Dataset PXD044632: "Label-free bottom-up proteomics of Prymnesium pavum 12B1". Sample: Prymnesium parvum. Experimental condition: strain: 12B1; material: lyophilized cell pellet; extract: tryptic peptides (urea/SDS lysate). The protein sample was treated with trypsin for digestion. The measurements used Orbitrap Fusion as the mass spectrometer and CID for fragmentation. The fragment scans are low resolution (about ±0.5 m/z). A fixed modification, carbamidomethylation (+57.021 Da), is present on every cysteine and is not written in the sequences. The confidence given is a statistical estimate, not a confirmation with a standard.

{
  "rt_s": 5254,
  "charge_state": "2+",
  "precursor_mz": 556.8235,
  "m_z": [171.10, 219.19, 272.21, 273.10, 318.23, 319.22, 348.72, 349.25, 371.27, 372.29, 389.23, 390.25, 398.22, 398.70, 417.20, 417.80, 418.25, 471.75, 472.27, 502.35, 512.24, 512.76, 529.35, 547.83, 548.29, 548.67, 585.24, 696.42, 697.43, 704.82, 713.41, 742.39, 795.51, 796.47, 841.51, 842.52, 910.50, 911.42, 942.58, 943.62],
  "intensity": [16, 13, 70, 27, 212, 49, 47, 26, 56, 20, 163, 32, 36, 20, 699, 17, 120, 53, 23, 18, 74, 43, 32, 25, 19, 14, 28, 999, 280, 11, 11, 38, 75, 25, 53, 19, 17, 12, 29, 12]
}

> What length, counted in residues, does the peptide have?
Peptide length = 10 residues.

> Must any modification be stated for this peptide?
No reportable modification.

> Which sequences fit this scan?
  GLFVPEVVPR, probability 0.99

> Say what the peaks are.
{"b2": 171.10, "y2": 272.21, "b3": 318.23, "y6 2+": 348.72, "y3": 371.27, "y3 isotope": 372.29, "a4": 389.23, "y7 2+": 398.22, "b4": 417.20, "y8 2+": 471.75, "parent-H2O 2+": 547.83, "y6": 696.42, "y6 isotope": 697.43, "b7": 742.39, "y7": 795.51, "y7 isotope": 796.47, "b8": 841.51, "b8 isotope": 842.52, "y8": 942.58, "y8 isotope": 943.62}

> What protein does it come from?
threonine synthase (AB1Y20_002881, A0AB34JC00), residues 79 to 88.

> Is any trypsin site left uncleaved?
No missed cleavages.

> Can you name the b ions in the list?
b2, b3, b4, b7 and b8.

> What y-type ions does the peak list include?
y2, y3, y6, y7 and y8.